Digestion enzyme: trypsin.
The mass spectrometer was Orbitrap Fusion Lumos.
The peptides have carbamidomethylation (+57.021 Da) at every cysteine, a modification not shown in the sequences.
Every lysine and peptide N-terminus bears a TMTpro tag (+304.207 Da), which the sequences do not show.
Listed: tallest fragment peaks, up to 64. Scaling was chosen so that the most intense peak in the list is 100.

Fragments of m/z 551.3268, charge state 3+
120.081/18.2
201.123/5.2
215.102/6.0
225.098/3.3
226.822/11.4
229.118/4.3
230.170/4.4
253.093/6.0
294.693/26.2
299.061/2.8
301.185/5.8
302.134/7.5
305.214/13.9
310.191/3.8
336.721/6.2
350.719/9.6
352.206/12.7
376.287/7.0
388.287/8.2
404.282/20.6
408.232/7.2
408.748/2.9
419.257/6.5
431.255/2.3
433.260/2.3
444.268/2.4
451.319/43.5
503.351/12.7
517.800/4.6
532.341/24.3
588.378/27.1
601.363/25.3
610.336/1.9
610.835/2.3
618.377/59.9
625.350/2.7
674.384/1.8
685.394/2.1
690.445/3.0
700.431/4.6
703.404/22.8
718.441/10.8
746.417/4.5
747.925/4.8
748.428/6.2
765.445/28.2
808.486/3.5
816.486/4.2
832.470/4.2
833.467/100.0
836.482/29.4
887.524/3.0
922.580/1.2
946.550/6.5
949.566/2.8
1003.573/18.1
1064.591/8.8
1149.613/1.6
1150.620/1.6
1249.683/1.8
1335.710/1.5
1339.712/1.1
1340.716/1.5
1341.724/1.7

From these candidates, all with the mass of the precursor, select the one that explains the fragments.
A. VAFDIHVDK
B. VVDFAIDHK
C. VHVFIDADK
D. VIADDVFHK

Option B. Number of matched b and y ions: 2 for A, 18 for B, 2 for C and 5 for D.

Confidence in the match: 99%
Peak identities: 120.08 imm. F | 201.12 int. ID-CO | 215.10 int. VD | 225.10 int. DH-CO | 229.12 int. ID | 253.09 int. DH | 294.69 y2++ | 305.21 tag ion | 352.21 y3++ | 376.29 a1 | 404.28 b1 | 408.75 y4++ | 444.27 y5++ | 451.32 y1 | 503.35 b2 | 517.80 y6++ | 588.38 y2 | 618.38 b3 | 685.39 y3-H2O | 703.40 y3 | 765.45 b4 | 808.49 a5 | 816.49 y4 | 836.48 b5 | 887.52 y5 | 949.57 b6 | 1064.59 b7 | 1149.61 y7 | 1150.62 y7 M+1